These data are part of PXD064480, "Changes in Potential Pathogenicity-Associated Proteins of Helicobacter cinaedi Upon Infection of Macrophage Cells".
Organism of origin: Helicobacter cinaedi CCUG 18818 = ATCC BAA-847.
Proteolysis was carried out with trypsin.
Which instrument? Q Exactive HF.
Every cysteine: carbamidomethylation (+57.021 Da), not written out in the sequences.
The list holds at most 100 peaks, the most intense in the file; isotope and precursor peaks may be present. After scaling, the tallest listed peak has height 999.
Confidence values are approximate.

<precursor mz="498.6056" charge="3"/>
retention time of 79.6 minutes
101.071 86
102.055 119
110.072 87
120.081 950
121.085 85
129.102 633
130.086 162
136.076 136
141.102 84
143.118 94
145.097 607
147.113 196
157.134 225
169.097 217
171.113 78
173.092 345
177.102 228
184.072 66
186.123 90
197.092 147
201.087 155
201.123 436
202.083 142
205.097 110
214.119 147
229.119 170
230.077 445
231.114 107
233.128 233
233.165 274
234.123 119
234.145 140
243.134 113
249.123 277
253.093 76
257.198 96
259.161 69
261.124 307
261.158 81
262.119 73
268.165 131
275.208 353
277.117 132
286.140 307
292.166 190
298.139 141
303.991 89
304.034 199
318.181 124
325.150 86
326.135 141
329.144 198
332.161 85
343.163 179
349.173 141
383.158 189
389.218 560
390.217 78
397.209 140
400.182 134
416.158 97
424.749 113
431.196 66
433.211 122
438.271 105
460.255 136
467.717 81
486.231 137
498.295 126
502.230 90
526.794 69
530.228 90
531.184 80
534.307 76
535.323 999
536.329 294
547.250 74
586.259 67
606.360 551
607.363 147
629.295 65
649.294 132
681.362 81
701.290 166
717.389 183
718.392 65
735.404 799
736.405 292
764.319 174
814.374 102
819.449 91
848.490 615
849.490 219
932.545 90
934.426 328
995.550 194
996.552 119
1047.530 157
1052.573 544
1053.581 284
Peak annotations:
ion	m/z
y1 +K	147.113
y2 +K	275.208
y3 +Y	438.271
y4 +P	535.323
y4++	268.165
y5 +A	606.360
y6 +E	735.404
y7 +I	848.490
y7++	424.749
y8 +F	995.550
y9 +G	1052.573
y9++	526.794
b2 +VN	214.119
b3 +D	329.144
y1-H2O	129.102
y1-NH3	130.086
y2-H2O	257.198
y6-H2O	717.389
b2-NH3	197.092
b6-NH3	629.295
a2	186.123
DLG internal	286.140
EAP internal	298.139
LGF internal	318.181
APY internal	332.161
NDL internal	343.163
PYK internal	389.218
NDLG internal	400.182
DLGF internal	433.211
APYK internal	460.255
immonium E	102.055
immonium F	120.081
immonium Y	136.076
immonium F isotope	121.085
y4 isotope	536.329
y5 isotope	607.363
y6-H2O isotope	718.392
y6 isotope	736.405
y7 isotope	849.490
y8 isotope	996.552
y9 isotope	1053.581
Peptide: VNDLGFIEAPYKK (almost certain)
Chemical formula: C70H108N16O20 | Calculated monoisotopic mass: 1492.7926 Da | Precursor mass error: +1.6 ppm | Backbone bonds with an ion: 11 of 12 | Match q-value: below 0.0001 | Taxon: Helicobacter cinaedi | Order not fixed by the main ion series: V1-N2